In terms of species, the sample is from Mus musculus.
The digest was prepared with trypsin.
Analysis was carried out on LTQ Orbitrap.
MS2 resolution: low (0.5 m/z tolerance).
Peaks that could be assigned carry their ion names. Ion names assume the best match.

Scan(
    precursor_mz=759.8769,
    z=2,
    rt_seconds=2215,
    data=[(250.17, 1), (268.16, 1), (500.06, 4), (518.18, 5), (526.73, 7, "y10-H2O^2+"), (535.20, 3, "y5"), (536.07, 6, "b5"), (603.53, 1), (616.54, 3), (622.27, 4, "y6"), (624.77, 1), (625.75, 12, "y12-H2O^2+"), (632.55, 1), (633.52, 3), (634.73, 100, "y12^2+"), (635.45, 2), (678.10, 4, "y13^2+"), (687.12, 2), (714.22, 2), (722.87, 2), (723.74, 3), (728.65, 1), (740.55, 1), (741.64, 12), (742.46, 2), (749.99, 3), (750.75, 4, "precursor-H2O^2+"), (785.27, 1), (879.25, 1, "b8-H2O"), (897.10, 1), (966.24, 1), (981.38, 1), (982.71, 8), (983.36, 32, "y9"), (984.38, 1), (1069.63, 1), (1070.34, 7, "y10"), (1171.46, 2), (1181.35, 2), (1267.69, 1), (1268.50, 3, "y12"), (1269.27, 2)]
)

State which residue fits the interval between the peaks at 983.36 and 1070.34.
The distance between the peaks is 86.98, which fits the residue mass of serine (S), 87.03.

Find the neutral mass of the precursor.
From (m/z − 1.00728) × 2 we get 1517.739 Da.

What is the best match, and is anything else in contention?
YSPTSPTYSPTSPK(+6) (near certain)

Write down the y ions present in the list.
y5, y6, y9, y10, y12 and y13.

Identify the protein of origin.
DNA-directed RNA polymerase II subunit RPB1 (Polr2a, P08775), residues 1909 to 1922.

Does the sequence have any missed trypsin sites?
None.